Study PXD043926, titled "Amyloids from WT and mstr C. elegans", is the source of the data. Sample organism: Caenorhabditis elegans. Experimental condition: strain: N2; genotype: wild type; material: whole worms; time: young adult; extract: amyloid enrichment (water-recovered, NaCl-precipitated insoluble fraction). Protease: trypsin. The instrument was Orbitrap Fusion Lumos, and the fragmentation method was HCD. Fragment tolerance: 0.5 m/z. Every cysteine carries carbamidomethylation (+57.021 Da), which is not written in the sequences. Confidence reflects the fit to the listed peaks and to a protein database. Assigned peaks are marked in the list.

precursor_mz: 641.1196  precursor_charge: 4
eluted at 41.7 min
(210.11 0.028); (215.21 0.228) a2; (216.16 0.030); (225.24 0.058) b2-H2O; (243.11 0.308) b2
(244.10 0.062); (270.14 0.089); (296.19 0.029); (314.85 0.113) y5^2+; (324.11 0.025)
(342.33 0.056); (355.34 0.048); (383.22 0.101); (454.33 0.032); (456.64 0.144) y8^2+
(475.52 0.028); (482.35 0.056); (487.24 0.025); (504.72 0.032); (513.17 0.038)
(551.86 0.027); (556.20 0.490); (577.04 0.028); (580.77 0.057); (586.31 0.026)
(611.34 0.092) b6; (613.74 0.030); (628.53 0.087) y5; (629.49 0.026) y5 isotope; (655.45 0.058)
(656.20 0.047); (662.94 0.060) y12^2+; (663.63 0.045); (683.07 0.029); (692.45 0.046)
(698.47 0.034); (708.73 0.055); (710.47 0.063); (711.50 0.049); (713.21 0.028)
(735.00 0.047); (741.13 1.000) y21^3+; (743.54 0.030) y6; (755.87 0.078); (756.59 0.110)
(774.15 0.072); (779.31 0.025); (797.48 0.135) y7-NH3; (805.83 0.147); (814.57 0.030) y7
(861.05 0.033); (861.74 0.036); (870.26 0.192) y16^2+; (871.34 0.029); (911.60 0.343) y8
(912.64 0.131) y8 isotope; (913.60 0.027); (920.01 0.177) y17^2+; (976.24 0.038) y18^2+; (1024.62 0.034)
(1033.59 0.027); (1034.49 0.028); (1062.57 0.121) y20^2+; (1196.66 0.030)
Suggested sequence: ELVPGDLVEVSVGDKIPADLRLVK
Confidence: 99%
PTMs: none; Chemical formula: C115H197N29O36; Precursor mass error: +0.7 ppm; Cleavages seen: 11 of 23; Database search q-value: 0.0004; Protein: Calcium-transporting ATPase (sca-1, G5EEK8); Position in protein: 146-169; Species: Caenorhabditis elegans